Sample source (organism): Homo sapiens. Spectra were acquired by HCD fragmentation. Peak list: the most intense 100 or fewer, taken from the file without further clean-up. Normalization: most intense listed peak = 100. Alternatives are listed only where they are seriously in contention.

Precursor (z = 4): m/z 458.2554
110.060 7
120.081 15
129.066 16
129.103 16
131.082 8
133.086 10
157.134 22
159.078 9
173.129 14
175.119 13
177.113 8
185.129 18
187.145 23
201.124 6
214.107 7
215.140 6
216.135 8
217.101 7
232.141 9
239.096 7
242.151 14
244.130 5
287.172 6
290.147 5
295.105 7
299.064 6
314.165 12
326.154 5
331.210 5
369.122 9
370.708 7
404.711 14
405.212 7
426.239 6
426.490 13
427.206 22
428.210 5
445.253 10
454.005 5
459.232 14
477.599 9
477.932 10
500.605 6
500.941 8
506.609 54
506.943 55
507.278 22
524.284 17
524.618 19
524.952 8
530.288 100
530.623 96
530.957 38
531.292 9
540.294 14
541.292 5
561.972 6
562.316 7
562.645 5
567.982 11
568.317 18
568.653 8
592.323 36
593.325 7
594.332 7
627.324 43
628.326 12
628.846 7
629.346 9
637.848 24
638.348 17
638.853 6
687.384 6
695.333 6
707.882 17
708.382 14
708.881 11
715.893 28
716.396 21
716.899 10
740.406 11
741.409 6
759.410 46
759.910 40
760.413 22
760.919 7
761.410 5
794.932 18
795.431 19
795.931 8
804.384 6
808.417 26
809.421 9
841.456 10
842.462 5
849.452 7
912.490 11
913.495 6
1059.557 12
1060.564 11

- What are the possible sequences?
  GAIASGVSKFATLSLHDR
Probability: 0.99

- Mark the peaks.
  120.081: immonium F; 129.066: b2; 131.082: int. AS-CO; 157.134: int. AI-CO; 159.078: int. AS; 173.129: int. LS-CO; 175.119: y1; 185.129: int. AI; 187.145: int. TL-CO; 201.124: int. LS; 214.107: y3++; 215.140: int. TL; 216.135: int. SK; 242.151: b3; 244.130: int. SGV; 290.147: y2; 314.165: y5++; 370.708: y6++; 426.239: y16++++; 427.206: y3; 428.210: y3 13C; 477.599: y13+++; 477.932: y13+++ 13C; 506.609: y14+++; 506.943: y14+++ 13C; 507.278: y14+++ 13C2; 530.288: y9++; 540.294: y4; 541.292: y4 13C; 567.982: y16+++; 568.317: y16+++ 13C; 568.653: y16+++ 13C2; 627.324: y5; 628.326: y5 13C; 628.846: y11-H2O++; 629.346: y11-H2O++ 13C; 637.848: y11++; 638.348: y11++ 13C; 638.853: y11++ 13C2; 687.384: y12++; 715.893: y13++; 716.396: y13++ 13C; 716.899: y13++ 13C2; 740.406: y6; 741.409: y6 13C; 759.410: y14++; 759.910: y14++ 13C; 760.413: y14++ 13C2; 760.919: y14++ 13C3; 794.932: y15++; 795.431: y15++ 13C; 795.931: y15++ 13C2; 841.456: y7; 842.462: y7 13C; 912.490: y8; 913.495: y8 13C; 1059.557: y9; 1060.564: y9 13C